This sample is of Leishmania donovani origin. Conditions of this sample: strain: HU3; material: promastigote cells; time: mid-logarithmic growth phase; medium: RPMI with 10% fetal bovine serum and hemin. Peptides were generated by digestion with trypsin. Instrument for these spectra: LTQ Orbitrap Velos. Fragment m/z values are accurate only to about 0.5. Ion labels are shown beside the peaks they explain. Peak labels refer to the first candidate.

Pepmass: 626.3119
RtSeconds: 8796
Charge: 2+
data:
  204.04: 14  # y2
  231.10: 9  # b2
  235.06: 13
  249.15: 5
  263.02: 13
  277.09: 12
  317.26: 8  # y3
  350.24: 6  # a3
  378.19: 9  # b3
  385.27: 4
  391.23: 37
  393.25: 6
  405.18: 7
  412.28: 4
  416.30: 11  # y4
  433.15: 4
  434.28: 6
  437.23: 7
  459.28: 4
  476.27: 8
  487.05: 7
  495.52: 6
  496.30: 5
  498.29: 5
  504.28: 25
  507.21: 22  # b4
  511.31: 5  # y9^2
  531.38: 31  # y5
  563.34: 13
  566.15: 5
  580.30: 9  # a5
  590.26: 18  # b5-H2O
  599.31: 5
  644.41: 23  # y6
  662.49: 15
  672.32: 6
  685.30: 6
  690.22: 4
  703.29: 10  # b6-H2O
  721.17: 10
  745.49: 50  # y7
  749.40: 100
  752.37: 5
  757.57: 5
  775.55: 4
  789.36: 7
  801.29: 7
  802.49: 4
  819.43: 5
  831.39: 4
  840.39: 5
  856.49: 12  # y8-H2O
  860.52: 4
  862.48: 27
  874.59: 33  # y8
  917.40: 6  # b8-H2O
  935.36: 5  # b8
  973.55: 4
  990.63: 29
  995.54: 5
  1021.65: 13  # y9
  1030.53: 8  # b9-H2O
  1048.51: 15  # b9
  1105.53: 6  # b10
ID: DDFETLDVLGK 0.99
PTMs: none
Formula: C55H86N12O21
Calculated mass: 1250.6030 Da
Mass error: +4.9 ppm
Matched intensity: 42%
Precursor neutral mass: 1250.609 Da
Residues the ladder does not order: none